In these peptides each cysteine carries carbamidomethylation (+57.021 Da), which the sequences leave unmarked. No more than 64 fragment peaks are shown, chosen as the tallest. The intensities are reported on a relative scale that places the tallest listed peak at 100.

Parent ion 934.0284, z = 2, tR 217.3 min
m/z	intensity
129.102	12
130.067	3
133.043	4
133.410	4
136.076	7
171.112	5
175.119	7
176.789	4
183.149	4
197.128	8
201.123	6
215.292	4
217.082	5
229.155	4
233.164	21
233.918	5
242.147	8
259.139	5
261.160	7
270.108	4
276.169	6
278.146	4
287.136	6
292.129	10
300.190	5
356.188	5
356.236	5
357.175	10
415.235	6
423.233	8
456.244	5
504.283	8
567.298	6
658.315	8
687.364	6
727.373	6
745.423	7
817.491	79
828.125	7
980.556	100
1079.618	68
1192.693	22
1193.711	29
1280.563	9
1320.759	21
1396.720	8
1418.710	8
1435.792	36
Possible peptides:
  (+43.01)-LFKDQLVYPLLAFTR | 98%
Modifications: carbamylation on the N-terminus
Calculated monoisotopic mass: 1866.0404 Da
Matched intensity: 67%
Protein match: F-box only protein 7 (FBXO7, Q9Y3I1)
Position in protein: 307-321
Protein's organism: Homo sapiens
Observed mass: 1866.042 Da
Residues whose order the peaks leave open: L1-K3, P9-A12
What each peak is:
- y1, 175.119
- y2, 276.169
- y3, 423.233
- y7, 817.491
- y8, 980.556
- y9, 1079.618
- y10, 1192.693
- y11, 1320.759
- y12, 1435.792
- y2-NH3, 259.139
- b3-NH3, 415.235
- b5-NH3, 658.315
- a1, 129.102
- internal QL, 242.147
- internal DQL, 357.175
- internal DQLV, 456.244
- internal QLVY, 504.283
- imm(Y), 136.076

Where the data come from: The specimen is from Homo sapiens. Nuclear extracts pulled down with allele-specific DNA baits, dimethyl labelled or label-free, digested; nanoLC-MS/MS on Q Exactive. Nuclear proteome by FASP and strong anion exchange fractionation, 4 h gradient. Recorded for this sample: strain: LoVo. The sample was digested using trypsin. Fragmentation by HCD.